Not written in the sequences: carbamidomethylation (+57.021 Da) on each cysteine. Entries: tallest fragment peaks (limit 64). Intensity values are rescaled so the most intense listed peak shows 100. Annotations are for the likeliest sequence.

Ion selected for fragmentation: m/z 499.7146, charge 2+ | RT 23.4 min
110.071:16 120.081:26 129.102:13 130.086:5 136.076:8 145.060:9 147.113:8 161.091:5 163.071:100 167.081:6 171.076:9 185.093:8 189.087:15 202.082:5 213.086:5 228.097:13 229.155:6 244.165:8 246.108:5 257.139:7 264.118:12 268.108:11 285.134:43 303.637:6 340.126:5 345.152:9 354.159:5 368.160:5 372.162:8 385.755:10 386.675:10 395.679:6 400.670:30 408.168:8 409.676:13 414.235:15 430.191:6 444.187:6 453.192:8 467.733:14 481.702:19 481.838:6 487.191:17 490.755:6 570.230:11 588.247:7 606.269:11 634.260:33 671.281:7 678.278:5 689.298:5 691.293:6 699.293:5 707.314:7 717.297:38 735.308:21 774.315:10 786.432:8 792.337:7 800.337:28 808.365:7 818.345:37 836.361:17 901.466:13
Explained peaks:
| m/z | ion |
|---|---|
| 163.071 | y2 +SG |
| 264.118 | y3 +T |
| 285.134 | b2 +FH |
| 372.162 | b3 +S |
| 487.191 | b4 +D |
| 634.260 | b5 +F |
| 735.308 | b6 +T |
| 368.160 | b6++ |
| 836.361 | b7 +T |
| 145.060 | y2-H2O |
| 246.108 | y3-H2O |
| 354.159 | b3-H2O |
| 717.297 | b6-H2O |
| 818.345 | b7-H2O |
| 409.676 | b7-H2O++ |
| 453.192 | b8-H2O++ |
| 257.139 | a2 |
| 606.269 | a5 |
| 707.314 | a6 |
| 808.365 | a7 |
| 161.091 | internal-TS-CO |
| 171.076 | internal-TS-H2O |
| 189.087 | internal-TS |
| 340.126 | internal-HSD |
| 110.071 | immonium H |
| 120.081 | immonium F |
Candidates:
  FHSDFTTSG (0.99)
Mods: none
Formula: C44H59N11O16
Theoretical neutral mass: 997.4141 Da
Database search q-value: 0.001
Precursor neutral mass: 997.415 Da
Residues whose order the peaks leave open: F1-H2, S8-G9

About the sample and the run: Experimental condition: run type: standard; material: synthetic tryptic peptide pool. Spectra were recorded on Orbitrap Fusion ETD using HCD fragmentation. Origin: chemical peptide synthesis.